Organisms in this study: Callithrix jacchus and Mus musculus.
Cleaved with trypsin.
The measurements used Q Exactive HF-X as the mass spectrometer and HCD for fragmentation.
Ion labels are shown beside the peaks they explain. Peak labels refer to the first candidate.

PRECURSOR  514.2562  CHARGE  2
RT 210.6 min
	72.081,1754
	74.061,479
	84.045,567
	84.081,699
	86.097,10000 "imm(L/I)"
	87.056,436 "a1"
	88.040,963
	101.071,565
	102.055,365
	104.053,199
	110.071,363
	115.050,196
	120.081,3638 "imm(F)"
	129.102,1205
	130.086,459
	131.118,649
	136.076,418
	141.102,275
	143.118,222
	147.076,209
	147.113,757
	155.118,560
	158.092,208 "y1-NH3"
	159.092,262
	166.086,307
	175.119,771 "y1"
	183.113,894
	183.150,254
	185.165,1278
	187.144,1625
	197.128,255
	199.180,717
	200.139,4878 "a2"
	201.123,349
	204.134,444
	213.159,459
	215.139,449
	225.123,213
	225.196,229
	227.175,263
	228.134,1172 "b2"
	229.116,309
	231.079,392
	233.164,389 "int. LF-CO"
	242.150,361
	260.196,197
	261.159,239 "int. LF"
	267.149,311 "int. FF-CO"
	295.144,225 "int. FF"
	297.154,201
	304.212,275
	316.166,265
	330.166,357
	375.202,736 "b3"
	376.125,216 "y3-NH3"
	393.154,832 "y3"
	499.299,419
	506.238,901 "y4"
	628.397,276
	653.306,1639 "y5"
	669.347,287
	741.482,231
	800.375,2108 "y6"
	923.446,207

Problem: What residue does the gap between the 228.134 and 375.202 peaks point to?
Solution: The difference is 147.068, which corresponds to phenylalanine (F), residue mass 147.068.

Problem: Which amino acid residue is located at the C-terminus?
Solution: Arginine, written R.

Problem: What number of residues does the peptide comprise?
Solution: The peptide is 8 residues long.

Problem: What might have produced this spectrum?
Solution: NLFFLGC[+58.0055]R
Reliability: 0.98